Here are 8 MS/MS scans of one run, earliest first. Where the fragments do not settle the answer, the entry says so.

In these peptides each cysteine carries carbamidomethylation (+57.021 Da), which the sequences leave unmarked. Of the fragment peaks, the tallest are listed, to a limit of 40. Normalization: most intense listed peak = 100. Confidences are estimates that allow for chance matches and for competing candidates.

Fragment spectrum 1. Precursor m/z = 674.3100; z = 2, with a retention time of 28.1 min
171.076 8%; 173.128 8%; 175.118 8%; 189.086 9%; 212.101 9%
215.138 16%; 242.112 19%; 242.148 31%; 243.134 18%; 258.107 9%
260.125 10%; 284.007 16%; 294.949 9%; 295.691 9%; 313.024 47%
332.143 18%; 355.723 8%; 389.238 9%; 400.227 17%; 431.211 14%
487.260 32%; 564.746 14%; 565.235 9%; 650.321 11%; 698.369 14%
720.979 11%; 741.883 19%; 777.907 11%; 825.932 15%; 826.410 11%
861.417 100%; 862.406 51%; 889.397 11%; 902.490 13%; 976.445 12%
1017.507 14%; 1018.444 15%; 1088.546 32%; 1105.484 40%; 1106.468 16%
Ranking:
1. LQ[Deamidated]EDPNYSPQR [99%]
Precursor mass error: -3.6 ppm
Taxon: Homo sapiens
Order taken from the database: L1-Q2, P5-N6, P9-Q10
Ions assigned:
175.118,y1+
215.138,a2+
243.134,b2+
400.227,y3+
431.211,y7++
487.260,y4+
650.321,y5+
861.417,y7+
976.445,y8+
1105.484,y9+

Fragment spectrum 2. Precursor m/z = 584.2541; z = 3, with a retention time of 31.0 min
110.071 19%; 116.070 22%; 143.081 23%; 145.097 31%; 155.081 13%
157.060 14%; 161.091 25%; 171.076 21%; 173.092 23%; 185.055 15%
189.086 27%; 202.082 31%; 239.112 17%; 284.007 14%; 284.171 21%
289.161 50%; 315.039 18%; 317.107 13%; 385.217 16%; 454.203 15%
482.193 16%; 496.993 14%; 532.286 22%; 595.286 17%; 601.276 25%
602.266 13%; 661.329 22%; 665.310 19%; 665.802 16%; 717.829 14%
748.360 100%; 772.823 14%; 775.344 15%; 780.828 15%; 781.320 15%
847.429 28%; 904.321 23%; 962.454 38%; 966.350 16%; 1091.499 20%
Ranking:
1. SNDSQQQ[Deamidated]DVSEFTHK [75%]
2. SNDSQ[Deamidated]QQDVSEFTHK [15%]
3. SNDSQQ[Deamidated]QDVSEFTHK [10%]
Too few site-determining ions to place the modification firmly.
Taxon: Homo sapiens
Ions assigned for the first candidate:
110.071,Imm-H
185.055,b2-NH3+
202.082,b2+
239.112,int TH
284.171,y2+
317.107,b3+
385.217,y3+
532.286,y4+
601.276,y10-H2O++
661.329,y5+
665.310,y11-H2O++
665.802,y11-NH3++
717.829,y12++
748.360,y6+
775.344,y13++
847.429,y7+
904.321,b8+
962.454,y8+
1091.499,y9+

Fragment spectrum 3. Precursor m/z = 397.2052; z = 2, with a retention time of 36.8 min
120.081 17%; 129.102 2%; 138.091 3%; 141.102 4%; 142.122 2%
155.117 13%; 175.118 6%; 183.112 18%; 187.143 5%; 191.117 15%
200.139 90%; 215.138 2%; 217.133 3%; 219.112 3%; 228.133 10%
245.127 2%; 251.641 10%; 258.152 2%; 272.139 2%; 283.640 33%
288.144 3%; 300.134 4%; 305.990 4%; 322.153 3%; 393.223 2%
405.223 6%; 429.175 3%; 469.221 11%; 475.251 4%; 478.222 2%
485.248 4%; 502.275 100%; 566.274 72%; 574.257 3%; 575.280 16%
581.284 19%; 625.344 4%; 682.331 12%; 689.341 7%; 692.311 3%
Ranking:
1. NLPFM[Oxidation]R [95%]
Precursor mass error: +0.8 ppm
Taxon: Homo sapiens
Order taken from the database: N1-L2
Ions assigned:
120.081,Imm-F
175.118,y1+
200.139,a2+
217.133,int PF-CO
228.133,b2+
245.127,int PF
251.641,y4-CH4SO++
283.640,y4++
322.153,y2+
405.223,y3-CH4SO+
469.221,y3+
502.275,y4-CH4SO+
566.274,y4+

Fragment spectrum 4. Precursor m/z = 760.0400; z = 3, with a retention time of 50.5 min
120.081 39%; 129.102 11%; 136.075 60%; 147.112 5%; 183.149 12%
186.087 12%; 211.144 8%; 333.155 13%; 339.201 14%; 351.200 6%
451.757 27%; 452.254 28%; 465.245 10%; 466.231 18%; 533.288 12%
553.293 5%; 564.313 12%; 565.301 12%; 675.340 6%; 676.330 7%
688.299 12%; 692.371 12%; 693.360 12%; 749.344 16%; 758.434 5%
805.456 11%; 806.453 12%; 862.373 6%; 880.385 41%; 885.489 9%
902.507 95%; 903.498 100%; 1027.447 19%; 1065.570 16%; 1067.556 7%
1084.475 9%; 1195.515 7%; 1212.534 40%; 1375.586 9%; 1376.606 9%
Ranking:
1. KFENTEMFGQYPLQVNGFK picked at isotope +1 [90%]
Taxon: Homo sapiens
Order taken from the database: K1-E6, G17-F18
Ions assigned:
120.081,Imm-F
129.102,y1-H2O+
136.075,Imm-Y
147.112,y1+
183.149,int PL-CO
186.087,int GQ
211.144,int PL
333.155,int FGQ
339.201,int PLQ
351.200,y3+
451.757,y8++
465.245,y4+
533.288,y9++
564.313,y5+
675.340,y6-NH3+
688.299,b11++
692.371,y6+
749.344,b6+
805.456,y7+
806.453,y7+ M+1
862.373,b7-H2O+
880.385,b7+
885.489,y8-NH3+
902.507,y8+
1027.447,b8+
1065.570,y9+
1084.475,b9+
1195.515,b10-NH3+
1212.534,b10+
1375.586,b11+

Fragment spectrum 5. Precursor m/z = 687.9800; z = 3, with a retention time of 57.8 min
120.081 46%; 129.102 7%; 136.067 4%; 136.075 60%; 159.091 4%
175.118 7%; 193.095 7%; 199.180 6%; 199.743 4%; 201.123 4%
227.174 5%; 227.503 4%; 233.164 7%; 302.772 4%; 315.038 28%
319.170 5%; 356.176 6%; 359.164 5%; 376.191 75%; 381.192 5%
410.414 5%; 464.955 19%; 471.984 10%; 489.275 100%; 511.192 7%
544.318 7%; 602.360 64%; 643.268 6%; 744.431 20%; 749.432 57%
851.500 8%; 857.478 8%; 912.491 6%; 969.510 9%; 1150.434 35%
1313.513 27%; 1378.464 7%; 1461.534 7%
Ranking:
1. EDFHYNDTAGYFIIGGSR [90%]
Precursor mass error: -2.3 ppm
Taxon: Homo sapiens
Order taken from the database: E1-A9, G16-S17
Ions assigned:
120.081,Imm-F
136.075,Imm-Y
175.118,y1+
199.180,int II-CO
227.174,int II
319.170,y3+
359.164,y4-NH3+
376.191,y4+
489.275,y5+
511.192,b4-H2O+
602.360,y6+
749.432,y7+
912.491,y8+
969.510,y9+
1150.434,b10+
1313.513,b11+

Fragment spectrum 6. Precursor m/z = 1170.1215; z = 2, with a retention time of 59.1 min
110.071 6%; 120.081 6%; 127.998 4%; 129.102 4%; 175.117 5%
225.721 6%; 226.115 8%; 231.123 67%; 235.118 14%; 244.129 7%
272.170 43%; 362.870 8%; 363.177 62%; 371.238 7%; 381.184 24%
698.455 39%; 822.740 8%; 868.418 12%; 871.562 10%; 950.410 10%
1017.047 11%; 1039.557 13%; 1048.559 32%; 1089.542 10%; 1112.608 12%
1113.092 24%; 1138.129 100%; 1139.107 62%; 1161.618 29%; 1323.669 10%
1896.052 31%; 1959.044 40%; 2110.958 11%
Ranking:
1. DKHPSLFQALLEM[Oxidation]DLLTVPR [90%]
Precursor mass error: -3.0 ppm
Taxon: Homo sapiens
Order taken from the database: P4-L11, E12-D14, L15-T17
Ions assigned:
110.071,Imm-H
120.081,Imm-F
175.117,y1+
226.115,b2-H2O+
235.118,int HP
244.129,b2+
272.170,y2+
363.177,b3-H2O+
371.238,y3+
381.184,b3+
698.455,y6+
1039.557,y18-H2O++
1048.559,y18++
1089.542,y9+
1112.608,y19++
1161.618,parent-NH3++
1959.044,y17+

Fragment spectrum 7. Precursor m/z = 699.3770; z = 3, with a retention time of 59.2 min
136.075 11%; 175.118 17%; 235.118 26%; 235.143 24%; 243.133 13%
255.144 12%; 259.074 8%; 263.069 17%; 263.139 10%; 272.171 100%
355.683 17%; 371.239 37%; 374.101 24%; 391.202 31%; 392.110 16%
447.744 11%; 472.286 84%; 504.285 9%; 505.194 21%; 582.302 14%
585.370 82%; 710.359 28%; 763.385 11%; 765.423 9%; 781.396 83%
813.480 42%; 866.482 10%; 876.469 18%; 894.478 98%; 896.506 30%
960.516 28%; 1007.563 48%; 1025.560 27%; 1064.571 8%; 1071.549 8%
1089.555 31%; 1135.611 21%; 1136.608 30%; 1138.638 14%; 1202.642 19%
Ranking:
1. HPSLFQALLEM[Oxidation]DLLTVPR [99%]
Precursor mass error: -2.1 ppm
Taxon: Homo sapiens
Order taken from the database: H1-P2, S3-F5, D12-L13
Ions assigned:
175.118,y1+
235.118,b2+
243.133,int LE
255.144,y2-NH3+
263.069,int M[Oxidation]D
272.171,y2+
355.683,b6++
371.239,y3+
374.101,int EM[Oxidation]D-H2O
391.202,b7++
392.110,int EM[Oxidation]D
447.744,b8++
472.286,y4+
504.285,b9++
505.194,int LEM[Oxidation]D
582.302,b5+
585.370,y5+
710.359,b6+
763.385,b7-H2O+
781.396,b7+
813.480,y7+
866.482,a8+
876.469,b8-H2O+
894.478,b8+
960.516,y8+
1007.563,b9+
1025.560,y9-CH4SO+
1071.549,y9-H2O+
1089.555,y9+
1136.608,b10+
1138.638,y10-CH4SO+
1202.642,y10+

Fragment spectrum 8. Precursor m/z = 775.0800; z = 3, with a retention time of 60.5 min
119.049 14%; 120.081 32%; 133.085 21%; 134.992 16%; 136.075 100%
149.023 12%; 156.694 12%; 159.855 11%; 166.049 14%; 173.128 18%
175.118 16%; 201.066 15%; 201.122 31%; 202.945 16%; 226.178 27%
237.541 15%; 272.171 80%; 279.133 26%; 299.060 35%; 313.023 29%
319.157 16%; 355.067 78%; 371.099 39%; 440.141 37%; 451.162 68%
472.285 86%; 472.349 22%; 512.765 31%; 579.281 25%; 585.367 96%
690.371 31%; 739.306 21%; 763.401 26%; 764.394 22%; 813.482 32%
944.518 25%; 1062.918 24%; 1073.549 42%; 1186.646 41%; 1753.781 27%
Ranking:
1. DKHPSLFQALLEMDLLTVPR [90%]
Precursor mass error: -9.6 ppm
Taxon: Homo sapiens
Order taken from the database: D1-A9, D14-L15, T17-V18
Ions assigned:
120.081,Imm-F
175.118,y1+
272.171,y2+
472.285,y4+
512.765,b9++
585.367,y5+
690.371,b12++
813.482,y7+
944.518,y8+
1073.549,y9+
1186.646,y10+

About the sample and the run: Source organism: Homo sapiens. The digesting enzyme was trypsin. Method used for fragmentation: HCD.